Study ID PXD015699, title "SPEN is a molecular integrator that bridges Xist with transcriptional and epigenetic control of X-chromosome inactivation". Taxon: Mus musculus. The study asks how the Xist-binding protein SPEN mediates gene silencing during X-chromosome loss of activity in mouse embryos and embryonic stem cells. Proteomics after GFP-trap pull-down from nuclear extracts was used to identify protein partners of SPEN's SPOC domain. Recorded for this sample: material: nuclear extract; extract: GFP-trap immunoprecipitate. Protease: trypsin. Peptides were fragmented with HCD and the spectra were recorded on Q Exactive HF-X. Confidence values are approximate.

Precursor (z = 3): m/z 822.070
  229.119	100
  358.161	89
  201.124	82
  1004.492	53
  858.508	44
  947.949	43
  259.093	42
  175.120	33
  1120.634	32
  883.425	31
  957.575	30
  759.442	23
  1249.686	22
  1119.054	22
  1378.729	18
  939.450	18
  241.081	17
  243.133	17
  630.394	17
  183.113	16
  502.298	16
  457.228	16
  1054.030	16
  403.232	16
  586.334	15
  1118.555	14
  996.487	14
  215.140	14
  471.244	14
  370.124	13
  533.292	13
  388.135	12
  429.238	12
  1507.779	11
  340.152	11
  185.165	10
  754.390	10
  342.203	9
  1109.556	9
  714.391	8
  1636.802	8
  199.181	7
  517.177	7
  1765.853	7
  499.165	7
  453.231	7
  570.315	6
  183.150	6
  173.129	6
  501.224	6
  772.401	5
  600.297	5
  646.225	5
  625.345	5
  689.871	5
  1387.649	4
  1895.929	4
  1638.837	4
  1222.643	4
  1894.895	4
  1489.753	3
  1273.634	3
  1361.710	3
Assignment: VEEVLEEEEEEYVVEKVLDR (confidence 99%)
Monoisotopic mass: 2463.1904 Da
Share of listed intensity explained: 87%
Bonds covered: 17 of 19
Protein: Chromobox protein homolog 1 (Cbx1, P83917)
Residues: 10-29
Peaks accounted for: b2 at 229.119; b3 at 358.161; a2 at 201.124; y16 2+ at 1004.492; y7 at 858.508; y15 2+ at 947.949; int EE at 259.093; y1 at 175.120; y9 at 1120.634; y14 2+ at 883.425; y8 at 957.575; y6 at 759.442; y10 at 1249.686; y18 2+ isotope at 1119.054; y11 at 1378.729; y15-NH3 2+ at 939.450; int EE-H2O at 241.081; int LE at 243.133; y5 at 630.394; y4 at 502.298; b4 at 457.228; y17 2+ at 1054.030; y3 at 403.232; y18 2+ at 1118.555; int LE-CO at 215.140; int EEVL at 471.244; int EEE-H2O at 370.124; int EEE at 388.135; a4 at 429.238; y12 at 1507.779; b3-H2O at 340.152; y12 2+ at 754.390; int EVL at 342.203; y18-H2O 2+ at 1109.556; y13 at 1636.802; int EEEE at 517.177; y14 at 1765.853; b5 at 570.315; int LEEE at 501.224; y10 2+ at 625.345; y11 2+ at 689.871; y15 at 1894.895; y12-H2O at 1489.753; y11-NH3 at 1361.710